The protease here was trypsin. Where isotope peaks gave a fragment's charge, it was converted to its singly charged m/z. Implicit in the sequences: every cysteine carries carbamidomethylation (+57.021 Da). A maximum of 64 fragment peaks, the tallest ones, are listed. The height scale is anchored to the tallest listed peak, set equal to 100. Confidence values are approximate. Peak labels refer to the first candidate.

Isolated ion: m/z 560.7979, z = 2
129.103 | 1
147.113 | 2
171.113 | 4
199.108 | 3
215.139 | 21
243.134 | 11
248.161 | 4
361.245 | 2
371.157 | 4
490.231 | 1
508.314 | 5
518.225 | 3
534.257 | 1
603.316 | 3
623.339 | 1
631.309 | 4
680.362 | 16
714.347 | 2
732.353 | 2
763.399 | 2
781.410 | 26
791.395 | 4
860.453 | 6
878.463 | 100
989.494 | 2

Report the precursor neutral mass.
1119.581 Da [(m/z − 1.00728) × 2].

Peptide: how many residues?
Its length is 10 residues.

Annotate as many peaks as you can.
147.11  y1 +K
248.16  y2 +T
361.25  y3 +L
508.31  y4 +F
623.34  y5 +D
680.36  y6 +G
781.41  y7 +T
878.46  y8 +P
243.13  b2 +LE
129.10  y1-18
763.40  y7-18
860.45  y8-18
989.49  y9-18
215.14  a2
171.11  internal-PT-28
199.11  internal-PT
371.16  internal-PTGD
518.23  internal-PTGDF
631.31  internal-PTGDFL

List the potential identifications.
LEPTGDFLTK (confidence 99%)

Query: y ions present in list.
y1, y2, y3, y4, y5, y6, y7 and y8.

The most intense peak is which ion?
The peak at m/z 878.463 is assigned to y8, which represents the last 8 residues (PTGDFLTK), charge 1+.

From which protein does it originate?
U3 small nucleolar RNA-associated protein 14 homolog B (LOC113507675, A0A7E5WZR5, Trichoplusia ni), residues 138 to 147.